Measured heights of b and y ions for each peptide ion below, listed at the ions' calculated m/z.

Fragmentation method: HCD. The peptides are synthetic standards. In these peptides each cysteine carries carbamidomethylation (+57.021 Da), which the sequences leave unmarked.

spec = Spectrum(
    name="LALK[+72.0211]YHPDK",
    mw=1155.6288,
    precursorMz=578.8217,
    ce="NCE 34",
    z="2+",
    msms={147.113: (25, "y_1"), 185.128: (73, "b_2"), 262.140: (11, "y_2"), 359.193: (100, "y_3"), 430.219: (10, "y_6 2+"), 486.761: (22, "y_7 2+"), 496.251: (35, "y_4"), 498.329: (4, "b_4"), 522.280: (18, "y_8 2+"), 659.315: (45, "y_5"), 859.431: (86, "y_6"), 972.515: (78, "y_7"), 1010.531: (3, "b_8"), 1043.552: (50, "y_8")}
)

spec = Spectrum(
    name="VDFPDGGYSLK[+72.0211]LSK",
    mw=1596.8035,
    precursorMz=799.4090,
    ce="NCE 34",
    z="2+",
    msms={147.113: (51, "y_1"), 215.103: (56, "b_2"), 234.145: (39, "y_2"), 347.229: (27, "y_3"), 362.171: (10, "b_3"), 547.345: (39, "y_4"), 618.827: (86, "y_11 2+"), 660.429: (14, "y_5"), 692.361: (16, "y_12 2+"), 747.461: (36, "y_6"), 910.524: (17, "y_7"), 967.546: (20, "y_8"), 1024.567: (73, "y_9"), 1051.473: (23, "b_10"), 1139.594: (84, "y_10"), 1236.647: (100, "y_11")}
)

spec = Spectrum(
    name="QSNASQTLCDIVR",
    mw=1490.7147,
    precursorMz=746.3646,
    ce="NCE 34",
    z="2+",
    msms={175.119: (82, "y_1"), 216.098: (29, "b_2"), 274.187: (14, "y_2"), 330.141: (8, "b_3"), 387.271: (36, "y_3"), 401.178: (10, "b_4"), 502.298: (16, "y_4"), 662.329: (44, "y_5"), 775.413: (57, "y_6"), 876.461: (85, "y_7"), 1004.519: (41, "y_8"), 1091.551: (100, "y_9"), 1162.589: (36, "y_10"), 1276.631: (39, "y_11"), 1363.663: (18, "y_12")}
)

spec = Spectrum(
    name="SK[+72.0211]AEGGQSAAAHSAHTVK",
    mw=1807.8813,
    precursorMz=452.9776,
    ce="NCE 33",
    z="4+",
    msms={147.113: (31, "y_1"), 288.155: (70, "b_2"), 359.193: (45, "b_3"), 390.212: (66, "y_7 2+"), 425.730: (80, "y_8 2+"), 461.249: (77, "y_9 2+"), 488.227: (48, "b_15 3+"), 488.235: (48, "b_4"), 496.767: (59, "y_10 2+"), 540.283: (68, "y_11 2+"), 545.257: (38, "b_5"), 642.357: (100, "y_6"), 779.416: (44, "y_7")}
)

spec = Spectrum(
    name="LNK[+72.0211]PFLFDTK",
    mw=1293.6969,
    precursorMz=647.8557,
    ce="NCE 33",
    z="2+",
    msms={147.113: (6, "y_1"), 228.134: (12, "b_2"), 248.160: (24, "y_2"), 363.187: (11, "y_3"), 428.250: (34, "b_3"), 434.234: (3, "y_7 2+"), 510.256: (20, "y_4"), 525.303: (1, "b_4"), 534.292: (7, "y_8 2+"), 591.314: (1, "y_9 2+"), 623.340: (14, "y_5"), 672.372: (1, "b_5"), 770.408: (13, "y_6"), 785.456: (1, "b_6"), 867.461: (100, "y_7"), 932.524: (1, "b_7"), 1067.577: (15, "y_8"), 1148.599: (1, "b_9"), 1181.620: (3, "y_9")}
)

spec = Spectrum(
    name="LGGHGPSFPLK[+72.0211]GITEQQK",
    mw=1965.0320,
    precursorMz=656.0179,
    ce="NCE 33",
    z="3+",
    msms={147.113: (8, "y_1"), 171.113: (3, "b_2"), 228.134: (1, "b_3"), 275.171: (10, "y_2"), 317.164: (1, "y_5 2+"), 365.193: (6, "b_4"), 373.706: (1, "y_6 2+"), 377.188: (1, "b_8 2+"), 403.230: (8, "y_3"), 422.215: (11, "b_5"), 425.714: (9, "b_9 2+"), 482.256: (1, "b_10 2+"), 502.275: (7, "y_8 2+"), 519.267: (2, "b_6"), 532.273: (12, "y_4"), 558.817: (1, "y_9 2+"), 582.314: (4, "b_11 2+"), 606.299: (7, "b_7"), 607.343: (14, "y_10 2+"), 610.825: (2, "b_12 2+"), 633.320: (43, "y_5"), 746.404: (13, "y_6"), 753.368: (61, "b_8"), 803.426: (100, "y_7"), 850.421: (6, "b_9"), 963.505: (29, "b_10"), 1003.542: (41, "y_8"), 1116.626: (8, "y_9"), 1163.621: (3, "b_11"), 1213.679: (4, "y_10"), 1220.642: (7, "b_12")}
)

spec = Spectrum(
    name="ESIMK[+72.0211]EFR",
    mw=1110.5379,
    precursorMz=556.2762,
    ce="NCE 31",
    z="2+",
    msms={175.119: (40, "y_1"), 217.082: (22, "b_2"), 322.187: (36, "y_2"), 326.177: (22, "y_4 2+"), 330.166: (15, "b_3"), 331.165: (6, "b_5 2+"), 391.697: (29, "y_5 2+"), 448.239: (6, "y_6 2+"), 451.230: (54, "y_3"), 461.206: (10, "b_4"), 469.220: (6, "b_7 2+"), 651.346: (85, "y_4"), 782.387: (100, "y_5"), 895.471: (32, "y_6"), 982.503: (7, "y_7")}
)

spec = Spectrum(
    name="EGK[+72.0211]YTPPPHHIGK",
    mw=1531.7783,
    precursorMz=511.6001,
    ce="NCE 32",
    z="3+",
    msms={147.113: (19, "y_1"), 187.071: (1, "b_2"), 204.134: (17, "y_2"), 227.642: (1, "y_4 2+"), 296.172: (1, "y_5 2+"), 317.218: (7, "y_3"), 326.153: (3, "b_5 2+"), 344.698: (9, "y_6 2+"), 374.679: (1, "b_6 2+"), 387.187: (18, "b_3"), 393.224: (53, "y_7 2+"), 441.751: (100, "y_8 2+"), 454.277: (9, "y_4"), 492.275: (10, "y_9 2+"), 540.261: (3, "b_9 2+"), 550.251: (15, "b_4"), 573.806: (1, "y_10 2+"), 591.336: (7, "y_5"), 651.298: (4, "b_5"), 665.333: (2, "b_11 2+"), 688.389: (22, "y_6"), 702.375: (1, "y_12 2+"), 748.351: (5, "b_6"), 785.442: (46, "y_7"), 845.404: (3, "b_7"), 882.494: (21, "y_8"), 983.542: (2, "y_9")}
)

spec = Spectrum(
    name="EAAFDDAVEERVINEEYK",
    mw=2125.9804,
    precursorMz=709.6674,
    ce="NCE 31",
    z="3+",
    msms={147.113: (60, "y_1"), 201.087: (71, "b_2"), 220.113: (2, "y_3 2+"), 272.124: (22, "b_3"), 310.176: (65, "y_2"), 419.193: (3, "b_4"), 439.219: (17, "y_3"), 525.783: (2, "y_8 2+"), 568.261: (11, "y_4"), 590.304: (17, "y_9 2+"), 654.825: (24, "y_10 2+"), 682.304: (16, "y_5"), 704.359: (27, "y_11 2+"), 739.878: (48, "y_12 2+"), 795.388: (7, "y_6"), 797.391: (47, "y_13 2+"), 844.892: (8, "b_15 2+"), 854.905: (100, "y_14 2+"), 894.457: (5, "y_7"), 928.439: (53, "y_15 2+"), 963.958: (33, "y_16 2+"), 999.476: (8, "y_17 2+"), 1050.558: (3, "y_8"), 1179.600: (4, "y_9"), 1233.538: (2, "b_11"), 1308.643: (7, "y_10"), 1407.711: (2, "y_11"), 1559.734: (2, "b_14")}
)

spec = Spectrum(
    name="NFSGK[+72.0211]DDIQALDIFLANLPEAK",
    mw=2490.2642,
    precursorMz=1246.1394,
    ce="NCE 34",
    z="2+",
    msms={218.150: (24, "y_2"), 262.119: (14, "b_2"), 444.245: (100, "y_4"), 557.329: (13, "y_5"), 671.372: (13, "y_6"), 742.409: (27, "y_7"), 855.493: (14, "y_8"), 1002.562: (13, "y_9"), 1414.794: (12, "y_13")}
)

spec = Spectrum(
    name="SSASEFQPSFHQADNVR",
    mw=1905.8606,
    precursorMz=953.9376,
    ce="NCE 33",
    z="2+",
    msms={175.071: (2, "b_2"), 175.119: (8, "y_1"), 246.108: (4, "b_3"), 274.187: (2, "y_2"), 333.140: (4, "b_4"), 388.230: (14, "y_3"), 462.183: (5, "b_5"), 493.744: (1, "y_8 2+"), 503.257: (3, "y_4"), 537.260: (1, "y_9 2+"), 574.294: (9, "y_5"), 585.786: (11, "y_10 2+"), 609.251: (4, "b_6"), 702.353: (9, "y_6"), 723.350: (3, "y_12 2+"), 737.310: (2, "b_7"), 831.387: (1, "y_14 2+"), 839.412: (14, "y_7"), 866.906: (3, "y_15 2+"), 986.480: (6, "y_8"), 1073.512: (9, "y_9"), 1170.565: (100, "y_10"), 1298.624: (14, "y_11"), 1333.581: (1, "b_12"), 1445.692: (10, "y_12"), 1574.735: (2, "y_13")}
)

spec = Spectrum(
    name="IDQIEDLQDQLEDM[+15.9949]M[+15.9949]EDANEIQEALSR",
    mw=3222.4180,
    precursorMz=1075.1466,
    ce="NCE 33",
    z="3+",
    msms={175.119: (50, "y_1"), 229.118: (29, "b_2"), 262.151: (60, "y_2"), 357.177: (100, "b_3"), 446.272: (58, "y_4"), 575.315: (56, "y_5"), 703.373: (66, "y_6"), 816.457: (52, "y_7"), 945.500: (53, "y_8"), 1059.543: (75, "y_9"), 1130.580: (31, "y_10"), 1245.607: (94, "y_11")}
)